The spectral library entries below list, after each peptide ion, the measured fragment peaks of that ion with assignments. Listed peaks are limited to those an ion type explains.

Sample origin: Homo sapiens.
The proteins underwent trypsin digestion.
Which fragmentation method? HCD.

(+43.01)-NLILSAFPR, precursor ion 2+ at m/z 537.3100
120.081, 45 = Imm-F
158.055, 61 = b1
158.092, 5 = y1-NH3
173.128, 9 = int. LS-CO
175.118, 31 = y1
183.112, 4 = int. LS-H2O
199.180, 41 = int. LI-CO
201.123, 9 = int. LS
227.175, 17 = int. LI
243.144, 5 = a2
255.143, 19 = y2-NH3
271.139, 70 = b2
272.169, 14 = y2
367.194, 3 = b3-NH3
384.220, 16 = b3
419.236, 11 = y3
473.244, 4 = y4-NH3
490.276, 16 = y4
577.307, 58 = y5
690.390, 100 = y6
803.468, 40 = y7
916.560, 11 = y8
Certainty: 0.90

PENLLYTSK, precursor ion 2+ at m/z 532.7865
129.103, 27 = y1-H2O
130.087, 12 = y1-NH3
136.076, 23 = Imm-Y
147.114, 24 = y1
199.109, 94 = a2
200.140, 7 = int. NL-CO
216.136, 12 = y2-H2O
226.083, 5 = int. EN-H2O
227.104, 66 = b2
228.135, 10 = int. NL
234.146, 41 = y2
244.095, 7 = int. EN
247.109, 2 = int. YT-H2O
265.119, 4 = int. YT
277.155, 4 = int. LY
317.183, 2 = y3-H2O
335.194, 52 = y3
339.168, 4 = int. ENL-H2O
341.148, 58 = b3
341.219, 19 = int. NLL
357.179, 9 = int. ENL
378.204, 2 = int. LYT
426.238, 16 = a4
437.206, 2 = b4-NH3
454.232, 33 = b4
470.263, 6 = int. ENLL
480.246, 10 = y4-H2O
498.258, 60 = y4
504.282, 6 = int. NLLY
523.783, 13 = p-H2O++
524.278, 14 = p-NH3++
539.323, 13 = a5
550.289, 7 = b5-NH3
567.317, 17 = b5
593.331, 7 = y5-H2O
611.344, 42 = y5
702.383, 4 = a6
713.355, 4 = b6-NH3
724.427, 25 = y6
730.383, 5 = b6
813.415, 2 = b7-H2O
820.463, 7 = y7-H2O
821.449, 8 = y7-NH3
838.471, 100 = y7
949.505, 11 = y8-H2O
950.490, 11 = y8-NH3
967.515, 80 = y8
Certainty: 0.99

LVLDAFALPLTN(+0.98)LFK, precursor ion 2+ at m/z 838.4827
120.080, 10 = Imm-F
129.102, 4 = y1-H2O
130.086, 2 = y1-NH3
147.112, 5 = y1
157.133, 2 = int. AL-CO
159.076, 2 = int. DA-CO
183.148, 4 = int. LP-CO
185.129, 3 = int. AL
185.164, 44 = a2
187.070, 3 = int. DA
191.117, 2 = int. AF-CO
201.123, 4 = int. LD-CO
211.143, 4 = int. LP
213.159, 44 = b2
219.112, 7 = int. AF
229.117, 10 = int. LD
290.148, 7 = int. AFA
294.180, 7 = y2
300.154, 23 = int. LDA
312.190, 5 = int. PLT
326.242, 3 = b3
328.185, 7 = int. VLD
330.165, 3 = int. LTN(+0.98)
332.197, 5 = int. FAL
334.138, 9 = int. DAF
399.222, 13 = int. VLDA
403.232, 3 = int. AFAL
405.175, 11 = int. DAFA
407.265, 7 = y3
427.217, 17 = int. PLTN(+0.98)
441.269, 8 = b4
447.222, 10 = int. LDAF
494.295, 4 = b5-H2O
512.306, 9 = b5
522.289, 10 = y4
540.301, 13 = int. PLTN(+0.98)L
623.337, 10 = y5
659.371, 7 = b6
687.369, 10 = int. PLTN(+0.98)LF
730.411, 5 = b7
736.419, 2 = y6
815.465, 5 = y7-H2O
833.473, 100 = y7
928.550, 2 = y8-H2O
946.558, 32 = y8
1017.594, 35 = y9
1164.661, 31 = y10
1235.695, 15 = y11
1350.723, 18 = y12
1463.807, 13 = y13
Certainty: 0.99

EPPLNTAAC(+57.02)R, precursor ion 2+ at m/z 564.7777
84.045, 18 = Imm-E-H2O
86.097, 47 = Imm-L/I
87.056, 3 = Imm-N
102.055, 18 = a1
112.087, 13 = Imm-R-NH3
129.113, 3 = Imm-R
157.109, 3 = y1-H2O
158.092, 22 = y1-NH3
175.119, 95 = y1
183.149, 100 = int. PL-CO
199.108, 44 = a2
209.092, 91 = b2-H2O
211.144, 32 = int. PL
216.098, 7 = int. NT
227.103, 10 = b2
306.143, 37 = b3-H2O
318.124, 8 = y2-NH3
325.187, 42 = int. PLN
335.148, 11 = y2
389.158, 3 = y3-NH3
406.186, 25 = y3
426.235, 2 = int. PLNT
451.729, 3 = y8++
477.224, 35 = y4
578.272, 86 = y5
634.317, 6 = b6-H2O
674.306, 13 = y6-H2O
675.291, 23 = y6-NH3
692.314, 98 = y6
788.377, 7 = y7-NH3
805.399, 26 = y7
885.426, 14 = y8-NH3
902.450, 94 = y8
Certainty: 0.99